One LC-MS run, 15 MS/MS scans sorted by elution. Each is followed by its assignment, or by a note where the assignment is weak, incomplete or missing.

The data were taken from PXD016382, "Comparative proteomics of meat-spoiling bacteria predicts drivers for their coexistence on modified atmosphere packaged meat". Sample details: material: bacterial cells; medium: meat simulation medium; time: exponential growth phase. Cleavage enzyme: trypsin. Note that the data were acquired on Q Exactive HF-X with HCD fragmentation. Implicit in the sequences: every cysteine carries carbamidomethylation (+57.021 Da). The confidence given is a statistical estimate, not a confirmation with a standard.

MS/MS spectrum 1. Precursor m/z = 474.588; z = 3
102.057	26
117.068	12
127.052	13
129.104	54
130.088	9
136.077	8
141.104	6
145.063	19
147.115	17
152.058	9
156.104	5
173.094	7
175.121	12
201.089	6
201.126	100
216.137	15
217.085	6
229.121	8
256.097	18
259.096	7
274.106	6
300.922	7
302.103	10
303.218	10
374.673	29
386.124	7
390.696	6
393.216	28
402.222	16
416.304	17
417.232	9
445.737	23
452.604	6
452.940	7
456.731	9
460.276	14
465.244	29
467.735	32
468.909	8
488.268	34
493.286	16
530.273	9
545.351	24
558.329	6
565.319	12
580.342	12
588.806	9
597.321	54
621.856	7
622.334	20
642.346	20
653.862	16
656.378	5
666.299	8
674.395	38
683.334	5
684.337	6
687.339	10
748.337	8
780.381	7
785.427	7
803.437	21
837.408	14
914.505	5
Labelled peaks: imm. E (102.057), y1-H2O (129.104), y1-NH3 (130.088), y1 (147.115), a2 (201.126), b2 (229.121), precursor-NH3³⁺ (468.909), y4 (493.286), y5-CH4SO (558.329), y10-CH4SO²⁺ (565.319), y10-NH3²⁺ (588.806), y10²⁺ (597.321), y5 (622.334), y11²⁺ (653.862), b6 (687.339), y8-CH4SO (914.505)
Best candidate: DISKENIEAM(+15.99)KK
How sure: probable
Close rivals: none close
Calculated mass: 1420.7232 Da

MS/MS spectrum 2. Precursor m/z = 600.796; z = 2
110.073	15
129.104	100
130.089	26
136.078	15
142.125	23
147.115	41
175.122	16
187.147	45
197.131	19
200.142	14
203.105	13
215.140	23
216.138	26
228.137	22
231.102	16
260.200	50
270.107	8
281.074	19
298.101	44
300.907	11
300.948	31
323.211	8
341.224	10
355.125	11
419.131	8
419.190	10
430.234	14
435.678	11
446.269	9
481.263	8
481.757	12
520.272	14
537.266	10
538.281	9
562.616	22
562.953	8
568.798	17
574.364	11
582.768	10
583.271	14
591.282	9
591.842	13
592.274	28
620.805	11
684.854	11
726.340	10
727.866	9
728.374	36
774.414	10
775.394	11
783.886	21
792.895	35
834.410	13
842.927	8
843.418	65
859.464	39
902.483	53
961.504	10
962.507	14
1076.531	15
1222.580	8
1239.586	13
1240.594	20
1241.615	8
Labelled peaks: nothing assigned
Best candidate: no reliable match

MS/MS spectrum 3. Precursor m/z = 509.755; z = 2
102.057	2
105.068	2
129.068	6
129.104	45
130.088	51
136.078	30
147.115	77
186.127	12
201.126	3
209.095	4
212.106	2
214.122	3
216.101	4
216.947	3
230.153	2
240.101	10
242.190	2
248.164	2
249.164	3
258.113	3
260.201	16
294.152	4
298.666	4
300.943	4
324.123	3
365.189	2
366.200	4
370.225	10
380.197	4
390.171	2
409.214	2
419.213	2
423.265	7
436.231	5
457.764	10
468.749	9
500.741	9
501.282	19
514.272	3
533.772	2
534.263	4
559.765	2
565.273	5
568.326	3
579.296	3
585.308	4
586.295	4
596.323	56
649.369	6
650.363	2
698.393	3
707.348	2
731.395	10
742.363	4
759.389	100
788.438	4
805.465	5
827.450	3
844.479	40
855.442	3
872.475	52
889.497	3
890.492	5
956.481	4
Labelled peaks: y1-NH3 (130.088), y1 (147.115), b2-NH3 (209.095), y2 (294.152), b3-NH3 (324.123), y3 (365.189), precursor-H2O²⁺ (500.741), y5 (565.273), b7-H2O (707.348)
Best candidate: QPDLEAAM(+15.99)K
How sure: outside chance
Close rivals: none close

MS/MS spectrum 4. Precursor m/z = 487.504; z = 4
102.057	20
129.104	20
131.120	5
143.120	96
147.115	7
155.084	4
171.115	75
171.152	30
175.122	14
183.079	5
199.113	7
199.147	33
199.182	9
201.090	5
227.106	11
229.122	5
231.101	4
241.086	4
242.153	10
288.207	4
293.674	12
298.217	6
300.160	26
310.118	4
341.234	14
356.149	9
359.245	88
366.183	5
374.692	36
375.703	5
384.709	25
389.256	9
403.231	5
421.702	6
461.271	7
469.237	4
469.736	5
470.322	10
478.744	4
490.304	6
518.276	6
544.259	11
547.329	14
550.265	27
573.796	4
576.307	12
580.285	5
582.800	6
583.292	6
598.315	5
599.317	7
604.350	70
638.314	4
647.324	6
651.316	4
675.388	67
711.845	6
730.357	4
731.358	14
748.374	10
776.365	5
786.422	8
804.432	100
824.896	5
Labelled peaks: nothing assigned
Best candidate: no peptide assigned

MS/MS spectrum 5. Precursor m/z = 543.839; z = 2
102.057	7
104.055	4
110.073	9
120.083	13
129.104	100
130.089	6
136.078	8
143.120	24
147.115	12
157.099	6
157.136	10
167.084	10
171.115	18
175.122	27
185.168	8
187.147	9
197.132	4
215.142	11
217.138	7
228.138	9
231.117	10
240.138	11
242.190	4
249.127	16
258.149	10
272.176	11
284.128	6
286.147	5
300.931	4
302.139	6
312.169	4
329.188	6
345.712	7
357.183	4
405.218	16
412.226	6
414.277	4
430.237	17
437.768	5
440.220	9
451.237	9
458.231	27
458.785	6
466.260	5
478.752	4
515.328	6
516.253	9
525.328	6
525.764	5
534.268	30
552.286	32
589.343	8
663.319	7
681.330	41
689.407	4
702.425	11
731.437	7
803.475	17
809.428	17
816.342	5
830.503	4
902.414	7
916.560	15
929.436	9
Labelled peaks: imm. E (102.057), y1-H2O (129.104), y1-NH3 (130.089), a2 (143.120), y1 (147.115), b2 (171.115), y8²⁺ (458.785), y5 (589.343), y6 (702.425), y7 (803.475), y8 (916.560)
Best candidate: AVLTLANEKK
How sure: favoured
Close rivals: none close

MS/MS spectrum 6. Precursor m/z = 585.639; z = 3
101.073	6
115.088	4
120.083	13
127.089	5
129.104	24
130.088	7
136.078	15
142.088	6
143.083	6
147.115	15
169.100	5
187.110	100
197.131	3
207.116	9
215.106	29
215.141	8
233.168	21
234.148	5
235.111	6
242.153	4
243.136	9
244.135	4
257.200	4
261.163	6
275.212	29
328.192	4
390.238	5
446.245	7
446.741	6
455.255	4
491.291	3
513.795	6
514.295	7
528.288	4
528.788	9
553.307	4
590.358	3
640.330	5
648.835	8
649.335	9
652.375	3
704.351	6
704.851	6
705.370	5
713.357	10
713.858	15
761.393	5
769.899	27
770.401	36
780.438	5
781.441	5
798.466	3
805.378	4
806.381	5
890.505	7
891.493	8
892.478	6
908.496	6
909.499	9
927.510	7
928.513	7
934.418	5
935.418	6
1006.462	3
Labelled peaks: nothing assigned
Best candidate: unknown

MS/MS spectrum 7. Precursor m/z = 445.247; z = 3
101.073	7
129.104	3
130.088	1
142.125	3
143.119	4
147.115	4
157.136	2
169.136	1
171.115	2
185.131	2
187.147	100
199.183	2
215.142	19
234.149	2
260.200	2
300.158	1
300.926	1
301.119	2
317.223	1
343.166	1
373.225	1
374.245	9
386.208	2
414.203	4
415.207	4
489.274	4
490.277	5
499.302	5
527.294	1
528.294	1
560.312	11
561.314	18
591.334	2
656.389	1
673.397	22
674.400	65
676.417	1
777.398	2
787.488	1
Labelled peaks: nothing assigned
Best candidate: no peptide assigned

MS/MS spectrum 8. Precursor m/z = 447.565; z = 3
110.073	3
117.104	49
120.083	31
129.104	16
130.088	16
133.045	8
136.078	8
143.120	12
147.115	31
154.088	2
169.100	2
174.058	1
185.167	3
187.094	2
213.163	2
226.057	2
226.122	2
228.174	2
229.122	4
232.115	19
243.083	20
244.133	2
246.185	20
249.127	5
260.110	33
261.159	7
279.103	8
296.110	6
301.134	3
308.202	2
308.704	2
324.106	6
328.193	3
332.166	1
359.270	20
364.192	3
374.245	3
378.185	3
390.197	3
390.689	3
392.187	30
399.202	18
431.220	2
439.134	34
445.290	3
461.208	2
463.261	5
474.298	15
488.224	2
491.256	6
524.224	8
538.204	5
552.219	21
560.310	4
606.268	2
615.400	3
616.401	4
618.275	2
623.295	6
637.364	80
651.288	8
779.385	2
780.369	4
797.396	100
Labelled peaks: nothing assigned
Best candidate: none found

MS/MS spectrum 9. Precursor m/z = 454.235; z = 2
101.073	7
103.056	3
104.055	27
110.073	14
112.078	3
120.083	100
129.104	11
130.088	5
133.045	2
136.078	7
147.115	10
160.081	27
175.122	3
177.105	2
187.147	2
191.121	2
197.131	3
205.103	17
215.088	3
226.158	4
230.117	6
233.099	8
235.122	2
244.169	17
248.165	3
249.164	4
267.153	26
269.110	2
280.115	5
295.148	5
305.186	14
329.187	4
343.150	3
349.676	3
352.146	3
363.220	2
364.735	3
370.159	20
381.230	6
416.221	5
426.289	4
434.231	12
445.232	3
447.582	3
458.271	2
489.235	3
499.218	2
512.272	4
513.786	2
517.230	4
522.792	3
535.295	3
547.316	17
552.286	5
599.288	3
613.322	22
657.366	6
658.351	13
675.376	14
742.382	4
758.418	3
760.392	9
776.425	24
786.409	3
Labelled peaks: imm. Q (101.073), imm. M (104.055), y1-H2O (129.104), y1-NH3 (130.088), y1 (147.115), a2 (205.103), b2-H2O (215.088), b2 (233.099), y6-H2O²⁺ (329.187), b3-H2O (343.150), precursor-H2O²⁺ (445.232), y5 (547.316), y6-H2O (657.366), y6-NH3 (658.351), y6 (675.376), y7-H2O (758.418), y7 (776.425)
Best candidate: MTQSELAK
How sure: favoured
Close rivals: none close

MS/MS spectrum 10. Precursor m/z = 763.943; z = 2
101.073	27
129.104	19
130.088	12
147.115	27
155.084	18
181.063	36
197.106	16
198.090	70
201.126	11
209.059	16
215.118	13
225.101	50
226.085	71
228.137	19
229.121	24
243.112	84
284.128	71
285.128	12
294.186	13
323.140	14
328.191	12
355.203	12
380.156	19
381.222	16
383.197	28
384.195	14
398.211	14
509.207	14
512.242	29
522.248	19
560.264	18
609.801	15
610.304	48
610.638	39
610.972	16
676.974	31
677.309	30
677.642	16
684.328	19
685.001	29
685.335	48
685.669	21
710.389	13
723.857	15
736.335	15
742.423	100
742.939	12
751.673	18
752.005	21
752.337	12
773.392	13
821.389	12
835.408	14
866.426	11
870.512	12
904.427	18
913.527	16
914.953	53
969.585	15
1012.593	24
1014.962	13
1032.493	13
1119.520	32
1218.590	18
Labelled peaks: nothing assigned
Best candidate: no reliable match

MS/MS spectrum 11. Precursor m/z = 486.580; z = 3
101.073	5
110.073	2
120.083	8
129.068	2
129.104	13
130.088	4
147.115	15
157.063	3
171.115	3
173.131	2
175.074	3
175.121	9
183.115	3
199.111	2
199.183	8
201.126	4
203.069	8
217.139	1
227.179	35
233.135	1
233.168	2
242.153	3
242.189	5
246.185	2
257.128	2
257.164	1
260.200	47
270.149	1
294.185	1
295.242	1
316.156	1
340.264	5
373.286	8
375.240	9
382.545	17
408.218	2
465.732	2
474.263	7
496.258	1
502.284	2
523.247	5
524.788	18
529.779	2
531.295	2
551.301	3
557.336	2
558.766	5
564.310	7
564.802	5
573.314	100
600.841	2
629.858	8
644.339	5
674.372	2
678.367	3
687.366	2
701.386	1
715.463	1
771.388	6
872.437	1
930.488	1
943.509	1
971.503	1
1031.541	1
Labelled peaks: nothing assigned
Best candidate: no reliable match

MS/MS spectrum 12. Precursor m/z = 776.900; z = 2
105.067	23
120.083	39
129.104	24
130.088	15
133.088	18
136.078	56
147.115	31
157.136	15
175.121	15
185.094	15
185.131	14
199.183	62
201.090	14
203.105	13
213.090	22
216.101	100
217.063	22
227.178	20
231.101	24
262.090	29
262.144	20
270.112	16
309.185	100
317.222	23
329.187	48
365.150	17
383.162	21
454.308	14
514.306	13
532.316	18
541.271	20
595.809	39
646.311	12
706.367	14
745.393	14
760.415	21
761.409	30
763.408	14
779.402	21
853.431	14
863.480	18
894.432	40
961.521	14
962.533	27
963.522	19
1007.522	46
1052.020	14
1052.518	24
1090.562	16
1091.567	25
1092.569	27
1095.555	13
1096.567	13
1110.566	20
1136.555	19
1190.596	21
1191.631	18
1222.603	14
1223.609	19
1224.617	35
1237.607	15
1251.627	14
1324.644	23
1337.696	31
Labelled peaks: nothing assigned
Best candidate: unknown

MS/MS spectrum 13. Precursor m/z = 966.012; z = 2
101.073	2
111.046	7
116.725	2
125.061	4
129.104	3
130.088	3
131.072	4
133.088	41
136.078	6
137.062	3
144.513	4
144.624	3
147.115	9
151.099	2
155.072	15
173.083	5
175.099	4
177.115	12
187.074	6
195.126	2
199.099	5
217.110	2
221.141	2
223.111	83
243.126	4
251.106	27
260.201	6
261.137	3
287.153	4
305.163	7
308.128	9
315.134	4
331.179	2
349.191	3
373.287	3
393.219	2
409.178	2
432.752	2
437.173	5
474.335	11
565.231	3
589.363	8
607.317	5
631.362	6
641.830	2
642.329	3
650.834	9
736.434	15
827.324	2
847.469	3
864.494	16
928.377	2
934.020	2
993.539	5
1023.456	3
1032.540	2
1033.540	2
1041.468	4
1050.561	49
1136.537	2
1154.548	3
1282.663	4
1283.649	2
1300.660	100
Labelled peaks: nothing assigned
Best candidate: no reliable match

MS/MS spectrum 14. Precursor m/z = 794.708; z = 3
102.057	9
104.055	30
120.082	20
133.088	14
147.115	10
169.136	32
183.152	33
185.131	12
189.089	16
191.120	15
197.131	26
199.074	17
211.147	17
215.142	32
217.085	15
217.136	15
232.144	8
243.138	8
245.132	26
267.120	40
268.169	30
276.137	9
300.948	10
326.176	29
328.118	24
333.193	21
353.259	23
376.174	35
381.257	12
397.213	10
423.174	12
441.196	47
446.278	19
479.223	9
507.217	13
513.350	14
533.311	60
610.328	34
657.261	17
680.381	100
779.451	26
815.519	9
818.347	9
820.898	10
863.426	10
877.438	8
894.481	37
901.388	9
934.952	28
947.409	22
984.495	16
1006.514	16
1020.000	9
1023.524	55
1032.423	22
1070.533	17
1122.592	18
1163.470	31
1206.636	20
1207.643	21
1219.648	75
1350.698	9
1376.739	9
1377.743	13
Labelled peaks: nothing assigned
Best candidate: unknown

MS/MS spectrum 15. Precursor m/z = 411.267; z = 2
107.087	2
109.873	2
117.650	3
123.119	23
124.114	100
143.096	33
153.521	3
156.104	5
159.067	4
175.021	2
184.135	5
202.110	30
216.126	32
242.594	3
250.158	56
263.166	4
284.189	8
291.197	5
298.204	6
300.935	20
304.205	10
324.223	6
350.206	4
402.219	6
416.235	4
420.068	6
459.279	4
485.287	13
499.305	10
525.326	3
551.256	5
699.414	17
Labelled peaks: nothing assigned
Best candidate: not identified